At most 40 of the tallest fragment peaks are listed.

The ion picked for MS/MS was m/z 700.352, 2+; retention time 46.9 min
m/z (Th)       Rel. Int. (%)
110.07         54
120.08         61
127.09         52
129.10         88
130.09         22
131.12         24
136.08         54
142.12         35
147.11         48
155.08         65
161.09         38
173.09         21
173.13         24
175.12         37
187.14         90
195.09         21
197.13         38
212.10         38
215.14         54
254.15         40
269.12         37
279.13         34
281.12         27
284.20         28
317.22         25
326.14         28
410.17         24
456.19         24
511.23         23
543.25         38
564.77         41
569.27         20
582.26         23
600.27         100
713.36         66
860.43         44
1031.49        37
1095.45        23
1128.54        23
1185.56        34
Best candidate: ITGPGNFIGHSGTAA - 0.99
Elemental formula: C61H94N18O20; Calculated mass: 1398.6892 Da; Explained intensity: 65%; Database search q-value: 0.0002; From protein: FACT complex subunit Ssrp1 (Ssrp, Q05344); Position in protein: 326-340; Observed mass: 1398.689 Da; Cleavage: one end was not made by the enzyme; Order taken from the database: I1-T2, G5-N6, H10-T13
Fragment ions:
* 110.07 = H immonium
* 120.08 = F immonium
* 127.09 = int. GP-CO
* 155.08 = int. GP
* 161.09 = y_2+
* 173.09 = int. TA
* 187.14 = a_2+
* 195.09 = int. GH
* 197.13 = b_2-H2O+
* 212.10 = int. GPG
* 215.14 = b_2+
* 254.15 = b_3-H2O+
* 269.12 = int. PGN
* 326.14 = int. GPGN
* 543.25 = y_6+
* 564.77 = y_12++
* 582.26 = y_7-H2O+
* 600.27 = y_7+
* 713.36 = y_8+
* 860.43 = y_9+
* 1031.49 = y_11+
* 1128.54 = y_12+
* 1185.56 = y_13+

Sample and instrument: Source organism: Drosophila melanogaster. Protease for the digest: trypsin. Instrument = Q Exactive; fragmentation = HCD.